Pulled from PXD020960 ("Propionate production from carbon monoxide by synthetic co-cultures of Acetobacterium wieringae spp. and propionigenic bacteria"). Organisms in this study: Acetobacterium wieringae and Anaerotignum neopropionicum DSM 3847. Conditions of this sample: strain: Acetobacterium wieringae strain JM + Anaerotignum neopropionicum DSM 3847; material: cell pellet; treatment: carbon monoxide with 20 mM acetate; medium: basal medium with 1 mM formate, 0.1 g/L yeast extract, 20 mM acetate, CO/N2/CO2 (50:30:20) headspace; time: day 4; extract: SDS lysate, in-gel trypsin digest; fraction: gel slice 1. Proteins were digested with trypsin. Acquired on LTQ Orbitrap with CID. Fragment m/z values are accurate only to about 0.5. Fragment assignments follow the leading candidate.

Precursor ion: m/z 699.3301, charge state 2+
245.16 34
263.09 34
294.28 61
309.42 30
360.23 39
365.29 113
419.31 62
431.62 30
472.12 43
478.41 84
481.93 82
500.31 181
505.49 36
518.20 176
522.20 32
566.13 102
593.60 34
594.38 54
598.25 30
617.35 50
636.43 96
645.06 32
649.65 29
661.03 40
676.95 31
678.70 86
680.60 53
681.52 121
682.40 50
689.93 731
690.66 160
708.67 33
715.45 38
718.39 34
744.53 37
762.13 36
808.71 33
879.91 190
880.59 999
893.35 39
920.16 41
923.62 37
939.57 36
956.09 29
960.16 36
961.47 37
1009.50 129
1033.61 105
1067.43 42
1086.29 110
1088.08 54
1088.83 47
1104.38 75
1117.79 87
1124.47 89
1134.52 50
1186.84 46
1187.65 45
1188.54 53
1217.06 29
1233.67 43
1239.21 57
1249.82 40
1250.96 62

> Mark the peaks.
880.59 → y8+
689.93 → parent-H2O++
500.31 → b5-H2O+
518.20 → b5+
1009.50 → y9+
365.29 → y3+
1033.61 → b10+
636.43 → y6+
1124.47 → y10+
478.41 → y4+
294.28 → y2+
1233.67 → b12-H2O+
505.49 → y9++

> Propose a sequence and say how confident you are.
ASDDEPFSALAFK
Assignment confidence: high, 99%
Next best: -

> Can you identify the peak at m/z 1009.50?
m/z 1009.50, ion y9+, the last 9 residues (EPFSALAFK), charge 1+.